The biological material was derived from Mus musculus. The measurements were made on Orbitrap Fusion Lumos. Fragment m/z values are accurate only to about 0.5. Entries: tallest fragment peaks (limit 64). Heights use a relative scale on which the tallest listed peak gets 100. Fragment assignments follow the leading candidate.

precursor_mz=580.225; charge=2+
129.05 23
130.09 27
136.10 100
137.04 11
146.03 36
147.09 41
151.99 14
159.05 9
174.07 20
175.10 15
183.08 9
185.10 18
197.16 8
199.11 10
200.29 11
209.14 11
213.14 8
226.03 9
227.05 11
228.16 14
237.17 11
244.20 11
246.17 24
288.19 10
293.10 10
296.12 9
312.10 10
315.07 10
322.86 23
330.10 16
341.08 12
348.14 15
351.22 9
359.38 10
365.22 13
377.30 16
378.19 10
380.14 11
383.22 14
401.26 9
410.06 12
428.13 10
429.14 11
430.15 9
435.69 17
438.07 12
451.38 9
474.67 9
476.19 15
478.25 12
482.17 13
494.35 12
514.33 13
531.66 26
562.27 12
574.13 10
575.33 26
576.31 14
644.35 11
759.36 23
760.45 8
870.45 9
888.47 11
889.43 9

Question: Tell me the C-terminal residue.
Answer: It is lysine (K).

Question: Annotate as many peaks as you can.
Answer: 147.09 y1, 146.03 a1, 130.09 y1-NH3, 575.33 y5, 246.17 y2, 759.36 y7-H3PO4, 174.07 b1, 377.30 y3, 228.16 y2-H2O, 478.25 y4, 644.35 y6-H3PO4, 888.47 y8-H3PO4, 429.14 y7++, 288.19 y5++, 760.45 y7-H3PO4 13C

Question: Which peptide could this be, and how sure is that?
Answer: (ac)-MEDS(ph)PTMVK
Match probability: 0.99

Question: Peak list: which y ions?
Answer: y1, y2, y3, y4, y5 and y7.